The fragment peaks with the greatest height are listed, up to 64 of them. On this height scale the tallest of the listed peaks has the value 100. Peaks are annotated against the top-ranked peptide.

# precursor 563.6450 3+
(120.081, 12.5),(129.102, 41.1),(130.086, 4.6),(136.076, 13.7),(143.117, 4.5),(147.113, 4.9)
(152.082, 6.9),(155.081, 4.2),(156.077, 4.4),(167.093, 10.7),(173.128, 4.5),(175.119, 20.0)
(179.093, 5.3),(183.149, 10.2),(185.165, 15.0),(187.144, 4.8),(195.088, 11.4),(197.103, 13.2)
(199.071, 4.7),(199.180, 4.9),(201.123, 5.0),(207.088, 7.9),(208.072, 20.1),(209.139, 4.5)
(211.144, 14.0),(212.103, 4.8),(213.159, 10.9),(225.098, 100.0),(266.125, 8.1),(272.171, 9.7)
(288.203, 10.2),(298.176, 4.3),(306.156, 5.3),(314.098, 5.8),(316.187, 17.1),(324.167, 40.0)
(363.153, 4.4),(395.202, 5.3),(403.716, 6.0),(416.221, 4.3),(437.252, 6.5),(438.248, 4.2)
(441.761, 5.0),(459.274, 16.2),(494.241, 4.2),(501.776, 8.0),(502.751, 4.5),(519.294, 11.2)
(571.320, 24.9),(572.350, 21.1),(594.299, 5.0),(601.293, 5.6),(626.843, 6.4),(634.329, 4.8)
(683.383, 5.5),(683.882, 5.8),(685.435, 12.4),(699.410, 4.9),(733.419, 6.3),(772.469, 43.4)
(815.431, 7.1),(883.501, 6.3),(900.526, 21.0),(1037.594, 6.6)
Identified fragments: y1 175.119, y2 288.203, y4 459.274, y5 572.350, y6 685.435, y7 772.469, y8 900.526, y9 1037.594, y9(2+) 519.294, y11(2+) 626.843, y12(2+) 683.383, b2 225.098, b3 324.167, b4 437.252, b7(2+) 395.202, b9(2+) 502.751, y8-NH3 883.501, y8-H2O(2+) 441.761, b2-H2O 207.088, b3-H2O 306.156, b6-H2O 634.329, b9-NH3(2+) 494.241, a2 197.103, internal IS-CO 173.128, internal VI-CO 185.165, internal IS 201.123, internal VI 213.159, internal QH 266.125, y12(2+) 13C 683.882
Call: SHVISQHQSLLGNIR, confident
Modified residues: none
Bond coverage: 11 of 14
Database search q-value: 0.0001
From protein: ATP synthase F(1) complex subunit alpha, mitochondrial (Atp5f1a, Q03265)
Organism: Mus musculus
Peptide ends: one end was not made by the enzyme
Order not shown by the fragments: S1-H2, S5-Q6, G12-N13

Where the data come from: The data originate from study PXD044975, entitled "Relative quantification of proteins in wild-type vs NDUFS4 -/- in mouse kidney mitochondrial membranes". This sample is of Mus musculus origin. The study examines how loss of complex I subunit NDUFS4, in a mouse model of Leigh syndrome, affects complex I structure, assembly and function. This dataset gives label-free relative quantification of proteins in kidney mitochondrial membranes from wild-type and ndufs4 knockout littermates, with repeated injections of one sample per genotype. Conditions of this sample: material: kidney mitochondrial membranes; genotype: Ndufs4 knockout (-/-); health: Leigh syndrome model; time: age 4-5 weeks. The protease here was trypsin. Mass spectrometer: Q Exactive HF. Fragmentation method: HCD.